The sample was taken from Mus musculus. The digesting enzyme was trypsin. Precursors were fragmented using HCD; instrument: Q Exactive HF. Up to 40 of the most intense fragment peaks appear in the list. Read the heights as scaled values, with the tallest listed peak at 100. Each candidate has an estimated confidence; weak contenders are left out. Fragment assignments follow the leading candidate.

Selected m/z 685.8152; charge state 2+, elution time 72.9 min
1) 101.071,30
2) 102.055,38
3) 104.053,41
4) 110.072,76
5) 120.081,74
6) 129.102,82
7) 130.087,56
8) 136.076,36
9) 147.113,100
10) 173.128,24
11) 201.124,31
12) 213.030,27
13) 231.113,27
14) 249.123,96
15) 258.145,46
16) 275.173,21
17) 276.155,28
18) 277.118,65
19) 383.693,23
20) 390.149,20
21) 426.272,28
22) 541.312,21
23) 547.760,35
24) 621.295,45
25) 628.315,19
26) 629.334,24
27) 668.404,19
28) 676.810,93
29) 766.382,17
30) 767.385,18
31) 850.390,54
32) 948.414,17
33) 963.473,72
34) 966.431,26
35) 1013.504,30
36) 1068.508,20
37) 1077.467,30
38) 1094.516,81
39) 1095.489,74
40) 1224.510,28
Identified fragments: y1 at 147.11 | a2 at 249.12 | parent-H2O++ at 676.81 | y1-H2O at 129.10 | y8 at 1094.52 | imm. F at 120.08 | y7 at 963.47 | b2 at 277.12 | y1-NH3 at 130.09 | y6 at 850.39 | y2-H2O at 258.15 | y9++ at 621.30 | imm. M at 104.05 | a1 at 102.06 | y8++ at 547.76 | b8-H2O at 1077.47 | y2 at 276.16 | b9 at 1224.51 | b7 at 966.43 | b3-H2O at 390.15 | b7-H2O at 948.41
ID: EFMLCRWEEK [0.99]
Modified residues: none | Chemical formula: C61H91N15O17S2 | Precursor mass error: -0.0 ppm | Bond coverage: 7 of 9 | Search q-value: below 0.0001 | Measured neutral mass: 1369.616 Da | Order not fixed by the main ion series: C5-W7